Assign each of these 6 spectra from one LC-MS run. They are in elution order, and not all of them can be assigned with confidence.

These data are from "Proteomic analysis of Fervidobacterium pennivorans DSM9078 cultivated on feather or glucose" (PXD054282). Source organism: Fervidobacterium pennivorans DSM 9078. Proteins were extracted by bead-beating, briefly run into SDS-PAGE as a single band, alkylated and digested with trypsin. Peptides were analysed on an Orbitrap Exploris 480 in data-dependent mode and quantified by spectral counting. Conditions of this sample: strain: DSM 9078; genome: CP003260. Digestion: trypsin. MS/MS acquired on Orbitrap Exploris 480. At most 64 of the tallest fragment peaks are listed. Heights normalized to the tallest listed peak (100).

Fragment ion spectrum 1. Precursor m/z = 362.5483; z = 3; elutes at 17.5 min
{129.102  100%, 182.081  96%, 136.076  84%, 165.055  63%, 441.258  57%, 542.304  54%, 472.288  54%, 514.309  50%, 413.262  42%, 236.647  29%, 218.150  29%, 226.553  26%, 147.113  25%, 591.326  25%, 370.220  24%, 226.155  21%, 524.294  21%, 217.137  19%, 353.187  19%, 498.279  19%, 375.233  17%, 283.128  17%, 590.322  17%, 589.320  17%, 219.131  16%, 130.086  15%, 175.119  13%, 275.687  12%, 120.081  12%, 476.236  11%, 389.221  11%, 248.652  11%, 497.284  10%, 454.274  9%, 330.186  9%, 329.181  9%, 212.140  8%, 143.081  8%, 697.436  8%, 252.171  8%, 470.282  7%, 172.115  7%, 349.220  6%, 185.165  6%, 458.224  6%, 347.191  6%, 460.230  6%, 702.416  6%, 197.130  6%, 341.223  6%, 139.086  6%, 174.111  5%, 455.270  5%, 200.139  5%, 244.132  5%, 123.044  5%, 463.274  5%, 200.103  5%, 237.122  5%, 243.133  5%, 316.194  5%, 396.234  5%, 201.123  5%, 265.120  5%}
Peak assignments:
- 147.113: y1
- 218.150: y2
- 316.194: y6^2
- 702.416: y7
- 472.288: y9^2
- 143.081: b2
- 455.270: b5
- 129.102: y1-H2O
- 130.086: y1-NH3
- 200.139: y2-H2O
- 201.123: y2-NH3
- 463.274: y9-H2O^2
Best match: AAQLAADKVAK (confidence 65%); else something else (confidence 35%)

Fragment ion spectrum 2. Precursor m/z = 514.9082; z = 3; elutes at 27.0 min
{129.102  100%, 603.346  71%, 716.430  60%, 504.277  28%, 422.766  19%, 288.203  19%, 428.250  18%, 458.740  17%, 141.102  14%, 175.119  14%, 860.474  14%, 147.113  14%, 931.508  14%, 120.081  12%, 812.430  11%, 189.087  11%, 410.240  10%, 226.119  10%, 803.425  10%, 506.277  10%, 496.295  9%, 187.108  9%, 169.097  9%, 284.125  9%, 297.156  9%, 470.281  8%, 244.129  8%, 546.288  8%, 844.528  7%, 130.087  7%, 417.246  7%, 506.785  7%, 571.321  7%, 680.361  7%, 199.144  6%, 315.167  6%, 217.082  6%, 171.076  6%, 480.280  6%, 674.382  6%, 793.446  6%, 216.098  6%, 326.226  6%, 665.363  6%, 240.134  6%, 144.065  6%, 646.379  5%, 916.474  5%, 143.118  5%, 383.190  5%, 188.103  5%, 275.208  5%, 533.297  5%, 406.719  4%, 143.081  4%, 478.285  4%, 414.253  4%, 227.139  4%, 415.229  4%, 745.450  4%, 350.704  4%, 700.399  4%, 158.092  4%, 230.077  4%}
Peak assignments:
- 147.113: y1
- 275.208: y2
- 680.361: y5
- 793.446: y6
- 216.098: b2
- 129.102: y1-H2O
- 130.087: y1-NH3
- 188.103: a2
- 120.081: immonium F
Best match: NTDNASM[Oxidation]IEEFKK (confidence 85%); else something else (confidence 15%)
Mods: oxidation on M7; Precursor mass error: -0.3 ppm; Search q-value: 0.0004; Protein match: Aspartate/tyrosine/aromatic aminotransferase (Ferpe_1083, H9UCE5)

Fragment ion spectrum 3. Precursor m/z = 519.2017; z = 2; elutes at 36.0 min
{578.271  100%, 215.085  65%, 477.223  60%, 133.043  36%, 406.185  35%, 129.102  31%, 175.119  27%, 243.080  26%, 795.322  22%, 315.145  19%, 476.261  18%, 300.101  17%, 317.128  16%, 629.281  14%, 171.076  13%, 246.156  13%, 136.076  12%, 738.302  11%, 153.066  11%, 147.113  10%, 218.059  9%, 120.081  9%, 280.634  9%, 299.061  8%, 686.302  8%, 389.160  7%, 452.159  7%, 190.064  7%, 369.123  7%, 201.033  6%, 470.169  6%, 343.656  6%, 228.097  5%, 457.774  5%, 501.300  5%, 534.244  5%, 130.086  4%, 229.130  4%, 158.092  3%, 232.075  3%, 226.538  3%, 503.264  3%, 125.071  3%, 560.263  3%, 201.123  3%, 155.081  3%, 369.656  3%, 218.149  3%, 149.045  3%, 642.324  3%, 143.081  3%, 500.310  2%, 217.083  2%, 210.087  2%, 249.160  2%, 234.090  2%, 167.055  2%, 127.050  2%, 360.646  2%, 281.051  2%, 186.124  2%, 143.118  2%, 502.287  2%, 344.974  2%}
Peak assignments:
- 175.119: y1
- 246.156: y2
- 406.185: y3
- 477.223: y4
- 578.271: y5
- 738.302: y6
- 369.656: y6^2
- 795.322: y7
- 243.080: b2
- 300.101: b3
- 158.092: y1-NH3
- 229.130: y2-NH3
- 389.160: y3-NH3
- 560.263: y5-H2O
- 280.634: y5-H2O^2
- 360.646: y6-H2O^2
- 215.085: a2
- 190.064: internal GC[Carbamidomethyl]-CO
- 218.059: internal GC[Carbamidomethyl]
- 232.075: internal AC[Carbamidomethyl]
- 317.128: internal VGC[Carbamidomethyl]
- 133.043: immonium C(cam)
Best match: C[Pyro-carbamidomethyl]VGC[Carbamidomethyl]TAC[Carbamidomethyl]AR (confidence 75%); else something else (confidence 25%)

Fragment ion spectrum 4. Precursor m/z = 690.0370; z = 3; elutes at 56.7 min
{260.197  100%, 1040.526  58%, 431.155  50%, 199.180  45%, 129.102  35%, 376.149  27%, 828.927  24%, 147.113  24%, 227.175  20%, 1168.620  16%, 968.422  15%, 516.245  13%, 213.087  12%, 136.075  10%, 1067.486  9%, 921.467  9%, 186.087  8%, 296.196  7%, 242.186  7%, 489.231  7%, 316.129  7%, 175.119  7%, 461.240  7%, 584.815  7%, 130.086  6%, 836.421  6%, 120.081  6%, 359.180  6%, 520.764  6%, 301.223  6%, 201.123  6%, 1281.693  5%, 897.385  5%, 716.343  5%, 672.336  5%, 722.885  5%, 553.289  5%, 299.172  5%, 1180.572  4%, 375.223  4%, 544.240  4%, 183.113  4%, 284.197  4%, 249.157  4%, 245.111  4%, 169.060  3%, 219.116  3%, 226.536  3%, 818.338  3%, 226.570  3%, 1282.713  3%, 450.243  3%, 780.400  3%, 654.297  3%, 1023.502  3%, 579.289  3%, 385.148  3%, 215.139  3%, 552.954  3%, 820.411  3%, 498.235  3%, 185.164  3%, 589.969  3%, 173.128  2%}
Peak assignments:
- 175.119: y1
- 450.243: y3
- 579.289: y4
- 716.343: y5
- 1040.526: y8
- 520.764: y8^2
- 1168.620: y9
- 584.815: y9^2
- 1281.693: y10
- 722.885: y11^2
- 780.400: y12^2
- 828.927: y13^2
- 921.467: y15^2
- 227.175: b2
- 284.197: b3
- 1023.502: y8-NH3
- 820.411: y13-NH3^2
- 199.180: a2
- 299.172: internal IGQ
- 376.149: internal PDY
- 489.231: internal PDYI
- 120.081: immonium F
- 136.075: immonium Y
Best match: LIGQPDYIKPNLHEFQR (confidence 99%)
Mods: none; Precursor mass error: -0.5 ppm; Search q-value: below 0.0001; Protein match: 1-phosphofructokinase (Ferpe_1774, H9UE84)

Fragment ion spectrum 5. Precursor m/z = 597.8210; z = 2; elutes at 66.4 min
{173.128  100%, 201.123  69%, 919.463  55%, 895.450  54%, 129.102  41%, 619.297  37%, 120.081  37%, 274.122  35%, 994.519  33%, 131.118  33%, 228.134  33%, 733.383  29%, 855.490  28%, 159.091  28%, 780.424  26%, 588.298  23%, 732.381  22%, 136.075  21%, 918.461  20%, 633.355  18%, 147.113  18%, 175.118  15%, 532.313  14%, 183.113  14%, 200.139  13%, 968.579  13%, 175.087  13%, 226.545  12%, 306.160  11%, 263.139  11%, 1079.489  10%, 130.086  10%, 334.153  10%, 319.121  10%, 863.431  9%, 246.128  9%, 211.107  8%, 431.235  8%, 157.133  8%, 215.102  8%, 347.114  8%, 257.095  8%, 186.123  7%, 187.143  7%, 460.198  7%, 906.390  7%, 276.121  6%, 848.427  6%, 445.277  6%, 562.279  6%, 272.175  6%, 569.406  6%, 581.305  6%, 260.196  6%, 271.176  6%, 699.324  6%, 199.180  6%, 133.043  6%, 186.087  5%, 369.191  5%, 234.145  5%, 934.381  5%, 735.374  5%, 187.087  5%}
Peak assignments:
- 147.113: y1
- 260.196: y2
- 445.277: y4
- 532.313: y5
- 633.355: y6
- 780.424: y7
- 895.450: y8
- 994.519: y9
- 201.123: b2
- 129.102: y1-H2O
- 130.086: y1-NH3
- 183.113: b2-H2O
- 173.128: a2
- 120.081: immonium F
Best match: SLVDFTSGQLK (confidence 99%)
Mods: none; Precursor mass error: -1.5 ppm; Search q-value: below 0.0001; Protein match: Radical SAM protein YgiQ (Ferpe_0790, H9UBL3)

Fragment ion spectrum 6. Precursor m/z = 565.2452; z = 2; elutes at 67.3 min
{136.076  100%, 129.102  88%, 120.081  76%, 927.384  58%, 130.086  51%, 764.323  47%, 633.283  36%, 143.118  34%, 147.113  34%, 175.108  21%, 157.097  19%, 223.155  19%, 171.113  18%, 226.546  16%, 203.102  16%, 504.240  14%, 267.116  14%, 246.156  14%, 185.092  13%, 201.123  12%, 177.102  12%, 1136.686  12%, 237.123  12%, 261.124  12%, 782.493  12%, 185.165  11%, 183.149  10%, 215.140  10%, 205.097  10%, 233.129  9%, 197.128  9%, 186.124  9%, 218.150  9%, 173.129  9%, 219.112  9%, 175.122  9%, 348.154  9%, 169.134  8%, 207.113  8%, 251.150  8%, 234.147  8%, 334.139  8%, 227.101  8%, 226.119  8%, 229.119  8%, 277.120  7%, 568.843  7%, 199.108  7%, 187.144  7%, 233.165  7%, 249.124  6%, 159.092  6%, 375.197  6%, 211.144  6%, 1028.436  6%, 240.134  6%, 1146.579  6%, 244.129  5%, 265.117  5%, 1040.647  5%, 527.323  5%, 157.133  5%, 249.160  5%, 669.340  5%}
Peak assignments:
- 175.122: y1
- 246.156: y2
- 375.197: y3
- 504.240: y4
- 633.283: y5
- 764.323: y6
- 927.384: y7
- 1028.436: y8
- 203.102: b2
- 185.092: b2-H2O
- 348.154: b3-H2O
- 175.108: a2
- 136.076: immonium Y
Best match: TTYMEEEAR (confidence 99%)
Mods: none; Precursor mass error: +0.1 ppm; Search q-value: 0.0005; Protein match: Carbohydrate ABC transporter substrate-binding protein, CUT1 family (Ferpe_0504, H9UAU9)